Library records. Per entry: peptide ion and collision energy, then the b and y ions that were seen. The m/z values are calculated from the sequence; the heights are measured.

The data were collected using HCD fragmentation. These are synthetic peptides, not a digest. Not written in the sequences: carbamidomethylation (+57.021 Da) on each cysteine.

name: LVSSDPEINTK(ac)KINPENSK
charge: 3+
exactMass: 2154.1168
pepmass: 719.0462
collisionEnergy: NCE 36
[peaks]
147.113 : 100 <y1>
213.160 : 649 <b2>
234.145 : 170 <y2>
300.192 : 100 <b3>
348.188 : 360 <y3>
477.230 : 100 <y4>
502.251 : 20 <b5>
574.283 : 999 <y5>
600.833 : 30 <y10(2+)>
657.854 : 140 <y11(2+)>
688.326 : 559 <y6>
714.396 : 240 <y12(2+)>
778.918 : 100 <y13(2+)>
801.410 : 330 <y7>
827.444 : 959 <y14(2+)>
884.957 : 30 <y15(2+)>
928.473 : 20 <y16(2+)>
929.505 : 380 <y8>
971.989 : 140 <y17(2+)>
1099.611 : 200 <y9>
1200.658 : 240 <y10>
1314.701 : 470 <y11>
1427.785 : 150 <y12>

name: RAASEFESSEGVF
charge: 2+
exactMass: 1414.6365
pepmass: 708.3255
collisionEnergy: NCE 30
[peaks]
166.086 : 340 <y1>
228.146 : 10 <b2>
265.155 : 70 <y2>
299.183 : 30 <b3>
322.176 : 10 <y3>
331.666 : 20 <b6(2+)>
396.188 : 100 <b7(2+)>
439.704 : 60 <b8(2+)>
515.257 : 140 <b5>
538.251 : 20 <y5>
547.741 : 30 <b10(2+)>
576.252 : 110 <b11(2+)>
625.786 : 30 <b12(2+)>
662.326 : 160 <b6>
791.368 : 330 <b7>
878.400 : 250 <b8>
965.432 : 150 <b9>
1094.475 : 210 <b10>
1151.496 : 999 <b11>
1250.565 : 160 <b12>

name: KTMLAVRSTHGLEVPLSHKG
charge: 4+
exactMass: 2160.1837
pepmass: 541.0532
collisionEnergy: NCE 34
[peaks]
204.134 : 192 <y2>
230.150 : 38 <b2>
319.685 : 480 <y6(2+)>
341.193 : 154 <y3>
369.219 : 38 <y7(2+)>
375.878 : 96 <b10(3+)>
394.885 : 211 <b11(3+)>
428.225 : 269 <y4>
432.580 : 115 <b12(3+)>
475.594 : 480 <b13(3+)>
494.784 : 38 <b9(2+)>
508.617 : 58 <b14(3+)>
540.968 : 58 <b15(3+)>
545.312 : 19 <b5>
591.824 : 346 <b11(2+)>
638.362 : 999 <y6>
644.688 : 38 <y18(3+)>
648.366 : 211 <b12(2+)>
653.359 : 38 <b18(3+)>
678.370 : 77 <y19(3+)>
712.888 : 596 <b13(2+)>
737.430 : 96 <y7>
762.422 : 115 <b14(2+)>
866.473 : 58 <y8>
901.008 : 38 <y17(2+)>

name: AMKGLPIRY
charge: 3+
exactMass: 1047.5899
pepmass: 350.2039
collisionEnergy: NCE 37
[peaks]
182.081 : 200 <y1>
203.085 : 40 <b2>
251.146 : 150 <b5(2+)>
274.663 : 220 <y4(2+)>
331.180 : 20 <b3>
338.182 : 340 <y2>
388.201 : 270 <b4>
451.266 : 999 <y3>
501.285 : 100 <b5>
548.319 : 819 <y4>
598.338 : 60 <b6>
661.403 : 20 <y5>
718.425 : 250 <y6>
846.520 : 40 <y7>

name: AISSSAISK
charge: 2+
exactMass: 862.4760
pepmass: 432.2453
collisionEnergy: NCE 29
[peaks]
147.113 : 30 <y1>
185.128 : 380 <b2>
234.145 : 200 <y2>
272.160 : 40 <b3>
347.229 : 80 <y3>
359.193 : 20 <b4>
396.727 : 10 <y8(2+)>
418.266 : 20 <y4>
446.225 : 70 <b5>
505.298 : 60 <y5>
592.330 : 90 <y6>
679.362 : 999 <y7>
792.446 : 10 <y8>